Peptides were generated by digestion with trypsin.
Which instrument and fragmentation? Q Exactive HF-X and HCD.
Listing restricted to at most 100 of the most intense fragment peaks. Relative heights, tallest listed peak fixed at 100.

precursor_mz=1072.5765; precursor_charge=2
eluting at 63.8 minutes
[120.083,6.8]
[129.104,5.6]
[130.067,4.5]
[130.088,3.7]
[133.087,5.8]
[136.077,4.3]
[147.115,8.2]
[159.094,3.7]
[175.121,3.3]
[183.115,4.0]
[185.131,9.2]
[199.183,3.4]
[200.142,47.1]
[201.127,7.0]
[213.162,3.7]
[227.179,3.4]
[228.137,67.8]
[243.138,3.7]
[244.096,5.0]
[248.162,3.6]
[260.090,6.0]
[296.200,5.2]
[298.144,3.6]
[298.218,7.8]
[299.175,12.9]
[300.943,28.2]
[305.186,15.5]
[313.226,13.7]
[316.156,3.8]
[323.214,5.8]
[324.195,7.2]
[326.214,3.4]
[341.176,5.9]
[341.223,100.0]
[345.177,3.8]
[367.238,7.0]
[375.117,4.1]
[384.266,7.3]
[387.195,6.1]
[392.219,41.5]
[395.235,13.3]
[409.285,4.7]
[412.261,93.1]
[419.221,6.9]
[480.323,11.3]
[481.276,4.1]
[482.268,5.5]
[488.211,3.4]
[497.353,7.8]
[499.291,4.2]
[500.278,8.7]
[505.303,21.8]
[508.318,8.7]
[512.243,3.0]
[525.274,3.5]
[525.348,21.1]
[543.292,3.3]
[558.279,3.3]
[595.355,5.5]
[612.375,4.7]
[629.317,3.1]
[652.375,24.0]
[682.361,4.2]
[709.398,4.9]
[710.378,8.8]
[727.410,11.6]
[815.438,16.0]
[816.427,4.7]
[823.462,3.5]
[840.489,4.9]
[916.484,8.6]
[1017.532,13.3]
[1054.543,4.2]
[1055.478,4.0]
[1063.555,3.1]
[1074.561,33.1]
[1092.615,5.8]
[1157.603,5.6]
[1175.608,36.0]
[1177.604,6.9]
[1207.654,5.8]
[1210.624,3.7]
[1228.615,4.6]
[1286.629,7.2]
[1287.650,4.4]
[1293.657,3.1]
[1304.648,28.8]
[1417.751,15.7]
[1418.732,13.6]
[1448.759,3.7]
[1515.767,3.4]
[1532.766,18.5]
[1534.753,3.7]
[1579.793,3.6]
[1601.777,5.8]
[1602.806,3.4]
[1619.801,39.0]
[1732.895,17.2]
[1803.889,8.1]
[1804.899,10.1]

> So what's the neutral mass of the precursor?
By the relation M = (m/z − 1.00728) × 2, M is 2143.138 Da.

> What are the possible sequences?
NLLALSDLETGTTYFISGTK
Est. probability: 99%

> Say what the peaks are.
341.223 -> b3, 412.261 -> b4, 228.137 -> b2, 200.142 -> a2, 392.219 -> y4, 1619.801 -> y15, 1175.608 -> y11, 1074.561 -> y10, 1304.648 -> y12, 652.375 -> y6, 505.303 -> y5, 525.348 -> b5, 1532.766 -> y14, 1732.895 -> y16, 815.438 -> y7, 1417.751 -> y13, 305.186 -> y3, 313.226 -> a3, 395.235 -> b4-NH3, 1017.532 -> y9, 727.410 -> b7, 185.131 -> int(LA), 710.378 -> b7-NH3, 508.318 -> b5-NH3, 916.484 -> y8, 147.115 -> y1, 497.353 -> a5, 298.218 -> int(LLA), 384.266 -> a4, 1286.629 -> y12-H2O, 324.195 -> b3-NH3, 201.127 -> int(LS), 120.083 -> imm(F), 387.195 -> int(ALSD), 323.214 -> b3-H2O, 1601.777 -> y15-H2O, 129.104 -> y1-H2O, 1157.603 -> y11-H2O, 595.355 -> b6-NH3, 709.398 -> b7-H2O, 840.489 -> b8, 612.375 -> b6, 136.077 -> imm(Y), 183.115 -> int(LS-H2O), 316.156 -> int(LSD), 243.138 -> int(LE), 130.088 -> y1-NH3, 298.144 -> int(LSD-H2O), 248.162 -> y2, 525.274 -> int(TYFI), 823.462 -> b8-NH3, 227.179 -> int(LL), 199.183 -> int(LL-CO), 1063.555 -> precursor-H2O 2+

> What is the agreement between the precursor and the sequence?
m/z calculated: 1072.5597. Resulting error: +15.7 ppm.

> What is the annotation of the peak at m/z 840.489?
The peak at m/z 840.489 is b8: the first 8 residues (NLLALSDL), charge 1+.

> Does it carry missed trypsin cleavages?
Zero missed sites.

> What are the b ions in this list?
b2, b3, b4, b5, b6, b7 and b8.